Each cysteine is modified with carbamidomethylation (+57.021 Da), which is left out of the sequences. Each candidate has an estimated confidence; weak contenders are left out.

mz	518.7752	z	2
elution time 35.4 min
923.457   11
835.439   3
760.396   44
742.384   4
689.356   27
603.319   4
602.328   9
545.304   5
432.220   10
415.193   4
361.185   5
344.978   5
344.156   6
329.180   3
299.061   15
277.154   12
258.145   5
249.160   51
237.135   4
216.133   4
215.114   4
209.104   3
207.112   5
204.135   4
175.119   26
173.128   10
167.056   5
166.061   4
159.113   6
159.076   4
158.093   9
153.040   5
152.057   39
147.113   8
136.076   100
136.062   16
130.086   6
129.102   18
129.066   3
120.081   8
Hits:
1) LYASGLAGER (secure, 99%)
Molecular formula: C45H73N13O15
Calculated mass: 1035.5349 Da
Mass error: +0.9 ppm
Intensity explained: 66%
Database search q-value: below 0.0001
Protein: Glutamate synthase [NADPH] large chain (gltB, B4EXM7)
Residues: 1337-1346
Species: Proteus mirabilis
Assignments:
| m/z | ion |
|---|---|
| 129.066 | AG internal |
| 136.076 | immonium Y |
| 158.093 | y1-NH3 |
| 159.076 | AS internal |
| 175.119 | y1 |
| 249.160 | a2 |
| 258.145 | SGL internal |
| 277.154 | b2 |
| 329.180 | ASGL internal |
| 344.156 | y3-NH3 |
| 361.185 | y3 |
| 415.193 | y4-NH3 |
| 432.220 | y4 |
| 545.304 | y5 |
| 602.328 | y6 |
| 689.356 | y7 |
| 742.384 | y8-H2O |
| 760.396 | y8 |
| 923.457 | y9 |

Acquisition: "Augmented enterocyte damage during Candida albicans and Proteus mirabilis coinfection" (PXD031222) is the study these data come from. Species listed for the study: Candida albicans and Proteus mirabilis HI4320. Experimental condition: strain: HI4320; medium: KBM cell culture medium; treatment: none (unconditioned medium); time: 5 h. Protease: trypsin. The instrument in this experiment was Q Exactive HF.